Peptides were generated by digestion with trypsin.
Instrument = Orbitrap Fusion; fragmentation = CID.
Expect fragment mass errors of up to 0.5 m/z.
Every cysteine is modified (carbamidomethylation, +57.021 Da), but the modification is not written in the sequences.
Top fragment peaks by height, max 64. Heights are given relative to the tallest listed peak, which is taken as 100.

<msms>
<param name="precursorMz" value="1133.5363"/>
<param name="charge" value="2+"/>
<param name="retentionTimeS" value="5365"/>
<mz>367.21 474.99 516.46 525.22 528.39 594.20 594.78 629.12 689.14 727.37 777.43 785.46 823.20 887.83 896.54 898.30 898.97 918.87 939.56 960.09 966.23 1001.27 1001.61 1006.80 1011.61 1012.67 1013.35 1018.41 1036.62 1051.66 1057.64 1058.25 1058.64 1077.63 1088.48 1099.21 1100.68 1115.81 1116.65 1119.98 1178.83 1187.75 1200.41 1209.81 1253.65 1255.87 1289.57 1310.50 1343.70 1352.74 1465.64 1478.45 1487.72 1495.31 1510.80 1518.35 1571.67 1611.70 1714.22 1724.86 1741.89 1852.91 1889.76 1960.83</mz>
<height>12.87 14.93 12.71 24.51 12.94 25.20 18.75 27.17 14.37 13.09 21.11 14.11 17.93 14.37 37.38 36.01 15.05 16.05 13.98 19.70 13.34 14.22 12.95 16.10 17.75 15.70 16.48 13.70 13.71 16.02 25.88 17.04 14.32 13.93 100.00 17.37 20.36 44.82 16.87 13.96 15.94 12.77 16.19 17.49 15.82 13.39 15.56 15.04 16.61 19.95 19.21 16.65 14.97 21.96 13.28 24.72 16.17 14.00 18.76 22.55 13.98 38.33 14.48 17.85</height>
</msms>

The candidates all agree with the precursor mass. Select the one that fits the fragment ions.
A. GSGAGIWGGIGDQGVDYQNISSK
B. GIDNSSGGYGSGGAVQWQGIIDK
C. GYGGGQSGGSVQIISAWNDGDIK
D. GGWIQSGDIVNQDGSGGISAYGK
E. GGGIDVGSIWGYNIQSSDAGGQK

Answer: D
b and y ions with a match: 1 for A, 0 for B, 2 for C, 14 for D and 1 for E.

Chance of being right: 0.99
Ions assigned:
* 1852.91 = y19
* 896.54 = y10
* 629.12 = b6
* 525.22 = y5 or b5-NH3
* 1724.86 = y18
* 1352.74 = y14
* 1465.64 = y15
* 1011.61 = y11
* 1013.35 = b10
* 1571.67 = b16
* 1253.65 = y13
* 1611.70 = b17-NH3
* 1741.89 = b18
* 367.21 = y3